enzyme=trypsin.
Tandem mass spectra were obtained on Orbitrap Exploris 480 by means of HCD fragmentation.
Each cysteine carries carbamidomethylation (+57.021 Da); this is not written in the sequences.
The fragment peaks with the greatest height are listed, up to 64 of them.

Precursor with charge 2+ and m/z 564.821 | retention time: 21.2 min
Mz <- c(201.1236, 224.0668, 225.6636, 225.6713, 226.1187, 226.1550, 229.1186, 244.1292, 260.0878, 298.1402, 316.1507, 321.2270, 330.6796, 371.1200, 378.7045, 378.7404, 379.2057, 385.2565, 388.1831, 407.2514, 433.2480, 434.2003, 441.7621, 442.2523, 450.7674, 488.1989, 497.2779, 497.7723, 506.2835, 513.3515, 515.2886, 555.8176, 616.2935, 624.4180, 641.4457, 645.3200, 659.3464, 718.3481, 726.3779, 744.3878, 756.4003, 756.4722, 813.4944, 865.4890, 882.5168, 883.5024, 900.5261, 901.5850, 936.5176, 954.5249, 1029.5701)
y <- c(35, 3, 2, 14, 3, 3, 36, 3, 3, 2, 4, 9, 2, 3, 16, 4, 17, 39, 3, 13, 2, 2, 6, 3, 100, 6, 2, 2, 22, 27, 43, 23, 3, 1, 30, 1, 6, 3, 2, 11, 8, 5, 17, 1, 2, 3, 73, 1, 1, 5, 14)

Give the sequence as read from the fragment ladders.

Precursor m/z = 564.821, charge = 2+, neutral mass = 1127.627 Da.

Beginning at water plus a proton (19.018), read the y ions from the C-terminus:
y 385.2565: +366.2387 = an unresolved gap
y 513.3515: +128.0950 = K
y 641.4457: +128.0942 = K
y 756.4722: +115.0265 = D
y 813.4944: +57.0222 = G
y 900.5261: +87.0317 = S
y 1029.5701: +129.0440 = E
Remainder from the last y ion to MH+: 99.06 = V

b series, read from the N-terminus, beginning at a proton (1.007):
b2 229.1186: +228.1113 = a gap, perhaps D + L/I, or E + V, or M + P
b3 316.1507: +87.0321 = S
b5 488.1989: +172.0482 = a gap, perhaps D + G
b6 616.2935: +128.0946 = K
b7 744.3878: +128.0943 = K
b9 954.5249: +210.1371 = a gap, perhaps L/I + P
MH+ - H2O - last b ion: 156.10 = R

Putting the steps together: VESGDKK<gap 210.1371>R. This is not a full sequence.

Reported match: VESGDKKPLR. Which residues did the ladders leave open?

The gap of 210.1371 is PL, calculated 210.137.
The whole peptide comes to 1127.630 Da, against 1127.627 measured.

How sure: secure, 99%
Assigned peaks: {"a2": 201.1236, "internal KP": 226.1550, "b2": 229.1186, "internal DK": 244.1292, "internal SGD": 260.0878, "b3-H2O": 298.1402, "b3": 316.1507, "y5 2+": 321.2270, "y6 2+": 378.7404, "y3": 385.2565, "internal SGDK": 388.1831, "y7 2+": 407.2514, "y8-H2O 2+": 441.7621, "y8-NH3 2+": 442.2523, "y8 2+": 450.7674, "b5": 488.1989, "y9-H2O 2+": 506.2835, "y4": 513.3515, "y9 2+": 515.2886, "prec-H2O 2+": 555.8176, "b6": 616.2935, "y5-NH3": 624.4180, "y5": 641.4457, "b7-H2O": 726.3779, "b7": 744.3878, "y6": 756.4722, "y7": 813.4944, "y8-H2O": 882.5168, "y8-NH3": 883.5024, "y8": 900.5261, "b9-H2O": 936.5176, "b9": 954.5249, "y9": 1029.5701}